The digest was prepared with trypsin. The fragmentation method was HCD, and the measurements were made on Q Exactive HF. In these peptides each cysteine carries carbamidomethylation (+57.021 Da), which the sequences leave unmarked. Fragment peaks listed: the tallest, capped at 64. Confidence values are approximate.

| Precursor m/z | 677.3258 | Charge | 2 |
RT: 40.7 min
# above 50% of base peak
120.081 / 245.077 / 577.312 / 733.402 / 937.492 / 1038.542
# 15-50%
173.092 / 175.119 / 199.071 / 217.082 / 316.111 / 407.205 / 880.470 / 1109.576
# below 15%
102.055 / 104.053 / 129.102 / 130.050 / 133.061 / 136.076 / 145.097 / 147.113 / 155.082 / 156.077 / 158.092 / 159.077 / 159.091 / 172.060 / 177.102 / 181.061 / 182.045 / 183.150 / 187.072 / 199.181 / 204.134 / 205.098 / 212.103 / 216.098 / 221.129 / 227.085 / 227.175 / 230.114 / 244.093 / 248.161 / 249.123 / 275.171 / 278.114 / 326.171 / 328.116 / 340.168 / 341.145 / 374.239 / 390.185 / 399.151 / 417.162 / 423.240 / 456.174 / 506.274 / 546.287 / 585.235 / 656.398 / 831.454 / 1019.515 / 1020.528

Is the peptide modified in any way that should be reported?
Yes, the peptide carries deamidation on N1.

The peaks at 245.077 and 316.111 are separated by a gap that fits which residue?
With a residue mass of 71.037, alanine (A) matches the gap of 71.034.

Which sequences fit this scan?
- N[Deamidated]EATGFGVAVTMR [98%]

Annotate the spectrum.
y1 175.119; y3 407.205; y4 506.274; y5 577.312; y7 733.402; y8 880.470; y9 937.492; y10 1038.542; y11 1109.576; b2 245.077; b3 316.111; b4 417.162; y1-NH3 158.092; y10-H2O 1020.528; y11-H2O(2+) 546.287; b4-H2O 399.151; b5-H2O 456.174; a2 217.082; internal-AT-CO 145.097; internal-AT-H2O 155.082; internal-TG 159.077; internal-AT 173.092; internal-GF-CO 177.102; internal-GF 205.098; internal-ATG-H2O 212.103; internal-ATG 230.114; E immonium 102.055; M immonium 104.053; F immonium 120.081

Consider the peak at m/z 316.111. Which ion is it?
That peak, m/z 316.111, is b3: the first 3 residues (NEA), charge 1+.

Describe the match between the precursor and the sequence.
The calculated value is m/z 677.3270, and the resulting error is -1.8 ppm.

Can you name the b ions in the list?
b2, b3 and b4.

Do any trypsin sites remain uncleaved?
The peptide contains none.